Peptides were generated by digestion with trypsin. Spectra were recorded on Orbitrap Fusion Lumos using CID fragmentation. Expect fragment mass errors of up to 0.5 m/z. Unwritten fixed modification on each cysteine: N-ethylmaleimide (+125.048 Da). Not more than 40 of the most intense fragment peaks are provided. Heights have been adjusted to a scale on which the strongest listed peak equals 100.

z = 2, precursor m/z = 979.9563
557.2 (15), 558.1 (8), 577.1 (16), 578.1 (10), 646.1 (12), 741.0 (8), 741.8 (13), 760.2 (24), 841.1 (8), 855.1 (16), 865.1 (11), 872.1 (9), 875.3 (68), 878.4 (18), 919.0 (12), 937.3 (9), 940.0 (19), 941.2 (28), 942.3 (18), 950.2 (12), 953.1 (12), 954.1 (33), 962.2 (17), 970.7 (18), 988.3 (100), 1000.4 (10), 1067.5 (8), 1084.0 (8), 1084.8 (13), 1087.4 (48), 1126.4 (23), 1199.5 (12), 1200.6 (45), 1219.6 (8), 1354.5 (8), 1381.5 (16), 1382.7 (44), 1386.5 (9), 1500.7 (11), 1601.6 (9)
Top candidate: NDQTNGELVLDNNDLER (prob. 0.99)
Mods: none | Elemental formula: C78H127N25O34 | Monoisotopic mass: 1957.8977 Da | Error: +0.2 ppm | Explained intensity: 47% | Backbone bonds with an ion: 9 of 16
Interpreted peaks: 646.1 (y5) | 760.2 (y6) | 872.1 (b8) | 875.3 (y7) | 970.7 (prec-H2O²⁺) | 988.3 (y8) | 1067.5 (b10-NH3) | 1087.4 (y9) | 1199.5 (b11) | 1200.6 (y10) | 1386.5 (y12) | 1500.7 (y13) | 1601.6 (y14)